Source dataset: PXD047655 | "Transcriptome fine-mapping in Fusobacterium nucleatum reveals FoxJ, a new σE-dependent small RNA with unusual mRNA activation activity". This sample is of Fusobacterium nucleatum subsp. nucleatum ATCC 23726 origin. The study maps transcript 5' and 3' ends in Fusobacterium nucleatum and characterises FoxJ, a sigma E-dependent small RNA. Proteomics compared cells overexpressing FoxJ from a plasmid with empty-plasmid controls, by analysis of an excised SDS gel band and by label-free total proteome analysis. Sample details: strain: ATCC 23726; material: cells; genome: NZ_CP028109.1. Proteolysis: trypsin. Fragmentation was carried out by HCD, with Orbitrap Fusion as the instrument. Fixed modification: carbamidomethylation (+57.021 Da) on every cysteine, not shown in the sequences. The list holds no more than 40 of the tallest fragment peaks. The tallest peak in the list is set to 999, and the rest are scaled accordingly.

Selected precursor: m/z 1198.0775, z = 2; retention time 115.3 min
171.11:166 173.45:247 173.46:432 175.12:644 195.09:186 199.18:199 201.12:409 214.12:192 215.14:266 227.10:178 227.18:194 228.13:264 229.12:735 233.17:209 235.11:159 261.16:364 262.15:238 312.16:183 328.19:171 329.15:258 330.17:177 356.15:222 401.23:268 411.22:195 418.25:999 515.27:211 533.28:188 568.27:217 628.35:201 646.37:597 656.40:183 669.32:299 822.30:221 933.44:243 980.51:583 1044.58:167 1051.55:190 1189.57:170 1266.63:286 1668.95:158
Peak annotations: {"171.11": "int IG", "175.12": "y1", "199.18": "int II-28", "201.12": "a2", "227.10": "int PE", "227.18": "int II", "229.12": "b2", "312.16": "int EVT-18", "328.19": "b3", "330.17": "int EVT", "356.15": "int PEE", "401.23": "y3-17", "411.22": "b4-18", "418.25": "y3", "515.27": "y4-18", "533.28": "y4", "628.35": "y5-18", "646.37": "y5", "933.44": "y16^2", "1044.58": "y9", "1189.57": "p-17^2"}
Best hit: VEVTTPEEYMGDIIGDLN[+0.9840]SRR (highly likely)
Elemental formula: C101H163N27O38S | Theoretical neutral mass: 2394.1373 Da | Matched intensity: 57% | Bond coverage: 8 of 20 | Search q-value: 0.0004 | Protein match: Elongation factor G (fusA, Q8R602) | Location: 608-628 | Precursor neutral mass: 2394.140 Da | Stretches of unproven order: V1-E2, P6-D12, I13-D16, S19-R20